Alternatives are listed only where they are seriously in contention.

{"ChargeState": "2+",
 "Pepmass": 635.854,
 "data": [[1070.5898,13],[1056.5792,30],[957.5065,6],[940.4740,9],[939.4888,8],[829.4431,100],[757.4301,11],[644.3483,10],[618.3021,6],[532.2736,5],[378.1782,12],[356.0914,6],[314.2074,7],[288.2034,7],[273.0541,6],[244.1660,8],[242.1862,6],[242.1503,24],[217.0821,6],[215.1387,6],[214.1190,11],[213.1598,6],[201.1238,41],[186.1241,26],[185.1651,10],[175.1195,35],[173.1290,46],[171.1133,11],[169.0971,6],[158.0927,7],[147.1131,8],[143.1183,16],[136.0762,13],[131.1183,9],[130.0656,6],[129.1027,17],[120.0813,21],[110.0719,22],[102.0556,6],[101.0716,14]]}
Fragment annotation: {"101.0716": "imm Q", "102.0556": "imm E", "158.0927": "y1-NH3+", "173.1290": "a2+", "175.1195": "y1+", "185.1651": "internal VL-CO", "201.1238": "b2+", "213.1598": "internal VL", "242.1503": "internal LQ", "288.2034": "y2+", "314.2074": "b3+", "532.2736": "y4+", "829.4431": "y7+", "939.4888": "y8-H2O+", "940.4740": "y8-NH3+", "957.5065": "y8+", "1070.5898": "y9+"}
Shortlist:
  TVLQPTVDELR | 0.99
Formula: C55H95N15O19
Cleavages seen: 6 of 10
From protein: Phosphoribosylamine--glycine ligase (purD, A0ABY3Z2V5)
Location: 238-248
Species: Streptomyces rimosus
Order not fixed by the main ion series: T1-V2, P5-V7, D8-E9

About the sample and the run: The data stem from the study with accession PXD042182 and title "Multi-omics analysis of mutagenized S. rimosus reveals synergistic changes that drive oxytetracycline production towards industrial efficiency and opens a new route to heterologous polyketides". Sample organism: Streptomyces rimosus subsp. rimosus. Sample conditions: material: cells. Cleaved with trypsin. Spectrometer: Q Exactive HF. Charge deconvolution was applied to those fragments whose charge was readable.